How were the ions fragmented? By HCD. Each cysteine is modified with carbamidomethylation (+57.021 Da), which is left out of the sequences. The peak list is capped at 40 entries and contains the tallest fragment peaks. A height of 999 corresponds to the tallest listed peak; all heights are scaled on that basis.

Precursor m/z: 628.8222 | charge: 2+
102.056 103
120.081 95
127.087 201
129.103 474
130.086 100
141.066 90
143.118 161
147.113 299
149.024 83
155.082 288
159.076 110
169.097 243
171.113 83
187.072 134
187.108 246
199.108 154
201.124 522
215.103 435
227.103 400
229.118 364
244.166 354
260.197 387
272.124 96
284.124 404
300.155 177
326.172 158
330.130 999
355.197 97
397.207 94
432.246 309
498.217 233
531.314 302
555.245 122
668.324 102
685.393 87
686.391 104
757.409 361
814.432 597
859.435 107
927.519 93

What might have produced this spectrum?
VDDLGPEVGDIK
Probability: 0.99
Not ruled out: none

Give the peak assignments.
b3 (330.130) | y8 (814.432) | internal-DL-CO (201.124) | y1-H2O (129.103) | b2 (215.103) | internal-GPE (284.124) | internal-PE (227.103) | y2 (260.197) | internal-DL (229.118) | y7 (757.409) | y4 (432.246) | y5 (531.314) | y1 (147.113) | internal-GP (155.082) | a2 (187.108) | internal-PEVGD (498.217) | internal-GP-CO (127.087) | internal-LG-CO (143.118) | internal-PEV (326.172) | internal-PE-CO (199.108) | imm(E) (102.056) | y1-NH3 (130.086) | internal-VGD (272.124) | internal-LGPE (397.207) | y9 (927.519) | internal-LG (171.113)

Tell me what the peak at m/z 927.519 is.
The annotation at m/z 927.519 is y9, which stands for the last 9 residues (LGPEVGDIK), charge 1+.